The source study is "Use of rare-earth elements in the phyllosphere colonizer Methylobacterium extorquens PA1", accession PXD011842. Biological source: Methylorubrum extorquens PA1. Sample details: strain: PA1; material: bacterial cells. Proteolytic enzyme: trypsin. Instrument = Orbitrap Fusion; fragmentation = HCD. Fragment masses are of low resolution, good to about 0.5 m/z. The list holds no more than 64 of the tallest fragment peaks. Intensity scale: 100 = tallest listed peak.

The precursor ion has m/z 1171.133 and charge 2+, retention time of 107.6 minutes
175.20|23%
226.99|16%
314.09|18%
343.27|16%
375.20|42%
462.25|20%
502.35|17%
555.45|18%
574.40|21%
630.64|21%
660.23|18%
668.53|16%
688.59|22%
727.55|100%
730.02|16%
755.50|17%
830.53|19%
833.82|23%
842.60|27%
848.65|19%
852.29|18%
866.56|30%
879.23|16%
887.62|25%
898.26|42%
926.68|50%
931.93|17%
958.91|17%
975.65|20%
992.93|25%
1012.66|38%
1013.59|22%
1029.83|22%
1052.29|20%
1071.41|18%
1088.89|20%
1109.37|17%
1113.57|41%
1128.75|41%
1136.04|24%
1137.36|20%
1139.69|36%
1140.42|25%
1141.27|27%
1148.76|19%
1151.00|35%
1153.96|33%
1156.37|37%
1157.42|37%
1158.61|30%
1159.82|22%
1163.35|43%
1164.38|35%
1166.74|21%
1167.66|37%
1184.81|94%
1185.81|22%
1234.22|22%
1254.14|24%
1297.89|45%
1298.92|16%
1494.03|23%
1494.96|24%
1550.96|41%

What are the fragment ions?
175.20 y1 +R, 375.20 y3 +TV, 630.64 y6 +AAL, 727.55 y7 +P, 842.60 y8 +D, 1012.66 y10 +GL, 1113.57 y11 +T, 1184.81 y12 +A, 1297.89 y13 +I, 1494.03 y15 +PV, 1550.96 y16 +G, 898.26 y18^2 +PF, 926.68 y19^2 +G, 343.27 b4, 848.65 b9, 1157.42 b12 +PVI, 1166.74 y12-H2O, 830.53 b9-H2O, 1139.69 b12-H2O, 462.25 a5, 1013.59 y10 isotope, 1158.61 b12 isotope, 1185.81 y12 isotope, 1298.92 y13 isotope, 1494.96 y15 isotope

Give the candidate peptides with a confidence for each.
#1 GLDGFGPFGPVIATGLDPAALTVR: 0.99

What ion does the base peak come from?
m/z 727.55: y7, the last 7 residues (PAALTVR), charge 1+.

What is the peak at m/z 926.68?
The peak at m/z 926.68 is assigned to y19^2, which represents the last 19 residues (GPFGPVIATGLDPAALTVR), charge 2+.

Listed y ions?
y1, y3, y6, y7, y8, y10, y11, y12, y13, y15, y16, y18 and y19.